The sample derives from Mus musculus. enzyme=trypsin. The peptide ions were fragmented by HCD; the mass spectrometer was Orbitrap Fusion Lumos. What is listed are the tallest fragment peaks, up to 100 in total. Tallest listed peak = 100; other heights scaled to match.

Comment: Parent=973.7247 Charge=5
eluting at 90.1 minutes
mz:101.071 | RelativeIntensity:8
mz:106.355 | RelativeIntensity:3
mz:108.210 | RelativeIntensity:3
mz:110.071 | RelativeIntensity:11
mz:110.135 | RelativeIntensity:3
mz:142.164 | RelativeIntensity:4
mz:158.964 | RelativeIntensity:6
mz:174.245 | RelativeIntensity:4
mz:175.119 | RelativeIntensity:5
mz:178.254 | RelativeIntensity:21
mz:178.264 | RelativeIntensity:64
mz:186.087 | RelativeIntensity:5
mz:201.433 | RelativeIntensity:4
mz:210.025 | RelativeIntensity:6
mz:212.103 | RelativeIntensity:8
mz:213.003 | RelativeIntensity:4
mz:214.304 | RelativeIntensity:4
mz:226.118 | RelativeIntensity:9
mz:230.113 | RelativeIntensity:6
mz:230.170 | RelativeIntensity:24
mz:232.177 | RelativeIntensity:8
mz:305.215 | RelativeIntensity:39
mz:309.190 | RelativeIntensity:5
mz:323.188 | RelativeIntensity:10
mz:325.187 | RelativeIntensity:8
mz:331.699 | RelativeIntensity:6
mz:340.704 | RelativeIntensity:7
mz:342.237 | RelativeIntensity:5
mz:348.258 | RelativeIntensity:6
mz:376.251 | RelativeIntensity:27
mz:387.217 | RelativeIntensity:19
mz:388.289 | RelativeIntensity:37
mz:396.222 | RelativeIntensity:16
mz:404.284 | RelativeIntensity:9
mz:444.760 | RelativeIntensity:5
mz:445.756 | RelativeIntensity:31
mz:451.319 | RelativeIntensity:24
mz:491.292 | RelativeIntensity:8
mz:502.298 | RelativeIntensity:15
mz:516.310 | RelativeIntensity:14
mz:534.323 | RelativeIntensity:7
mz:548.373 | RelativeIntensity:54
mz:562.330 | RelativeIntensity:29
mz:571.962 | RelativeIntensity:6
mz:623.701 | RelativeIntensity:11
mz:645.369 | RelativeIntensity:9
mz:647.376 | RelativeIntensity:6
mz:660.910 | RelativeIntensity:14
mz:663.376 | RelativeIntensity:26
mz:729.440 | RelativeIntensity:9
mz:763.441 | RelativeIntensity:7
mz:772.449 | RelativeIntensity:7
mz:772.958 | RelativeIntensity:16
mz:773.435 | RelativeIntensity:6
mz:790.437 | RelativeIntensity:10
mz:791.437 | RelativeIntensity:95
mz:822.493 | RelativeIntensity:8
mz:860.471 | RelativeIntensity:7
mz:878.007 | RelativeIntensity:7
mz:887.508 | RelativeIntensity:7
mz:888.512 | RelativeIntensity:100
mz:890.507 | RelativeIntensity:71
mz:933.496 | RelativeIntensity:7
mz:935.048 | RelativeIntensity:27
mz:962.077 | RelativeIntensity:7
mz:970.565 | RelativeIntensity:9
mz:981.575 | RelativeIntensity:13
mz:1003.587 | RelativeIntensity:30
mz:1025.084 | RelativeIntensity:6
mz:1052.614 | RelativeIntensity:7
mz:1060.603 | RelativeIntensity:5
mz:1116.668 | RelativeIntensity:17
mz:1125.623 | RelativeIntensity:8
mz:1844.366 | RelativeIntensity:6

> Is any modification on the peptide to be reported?
Yes. Modification list: a TMTpro tag on the N-terminus, a TMTpro tag on K13, a TMTpro tag on K28 and a TMTpro tag on K34.

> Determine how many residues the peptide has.
34 residues.

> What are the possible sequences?
(+304.21)-AWTQVLLGQAEDK(+304.21)AEVDMDTDAPQVSHK(+304.21)PGGEPK(+304.21) (very strong)

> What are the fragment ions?
451.319 [y1]; 548.373 [y2]; 888.512 [y6]; 444.760 [y6++]; 660.910 [y7++]; 729.440 [y8++]; 772.958 [y9++]; 822.493 [y10++]; 935.048 [y12++]; 623.701 [y12+++]; 970.565 [y13++]; 647.376 [y13+++]; 376.251 [b1]; 562.330 [b2]; 663.376 [b3]; 791.437 [b4]; 890.507 [b5]; 1003.587 [b6]; 1116.668 [b7]; 1025.084 [b13++]; 1060.603 [b14++]; 878.007 [y11-NH3++]; 645.369 [b3-H2O]; 773.435 [b4-H2O]; 348.258 [a1]; 763.441 [a4]; 186.087 [internal-GQ]; 212.103 [internal-PGG]; 226.118 [internal-PQ]; 230.113 [internal-TQ]; 325.187 [internal-PQV]; 396.222 [internal-APQV]; 981.575 [internal-PQVSHK(+304.21)]; 101.071 [Imm-Q]; 110.071 [Imm-H]; 305.215 [intact tag]

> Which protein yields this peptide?
Cytoplasmic dynein 1 heavy chain 1 (Dync1h1, Q9JHU4), residues 919 to 952.

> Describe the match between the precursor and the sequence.
The m/z calculates to 973.7245, so the error is +0.2 ppm.

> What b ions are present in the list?
b1, b2, b3, b4, b5, b6, b7, b13 and b14.